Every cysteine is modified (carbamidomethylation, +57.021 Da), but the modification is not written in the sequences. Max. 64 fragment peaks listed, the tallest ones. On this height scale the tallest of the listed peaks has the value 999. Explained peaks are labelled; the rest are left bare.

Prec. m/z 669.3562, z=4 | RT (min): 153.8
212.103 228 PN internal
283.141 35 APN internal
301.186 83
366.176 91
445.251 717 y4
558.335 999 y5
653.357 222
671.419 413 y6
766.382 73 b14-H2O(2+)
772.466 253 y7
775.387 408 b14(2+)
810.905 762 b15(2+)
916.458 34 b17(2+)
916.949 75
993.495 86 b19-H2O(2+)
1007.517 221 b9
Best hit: LGDLRVESHPTSWAAPNATLIGNVR [high, 90%]
Molecular formula: C117H188N36O36
Backbone bonds with an ion: 8 of 24
From protein: Gamma carbonic anhydrase family protein (PP_1454, Q88MW4)
Protein positions: 5-29
Protein's organism: Pseudomonas putida

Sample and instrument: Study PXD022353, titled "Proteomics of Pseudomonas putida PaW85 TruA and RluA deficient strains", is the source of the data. The sample analysed here came from Pseudomonas putida KT2440. Experimental condition: strain: PaW85 (KT2440 isogenic); material: whole cells; genotype: wild type; medium: M9 glucose + casamino acids; time: mid-log phase. The enzyme used for digestion was trypsin. The experiment used LTQ Orbitrap XL as its mass spectrometer.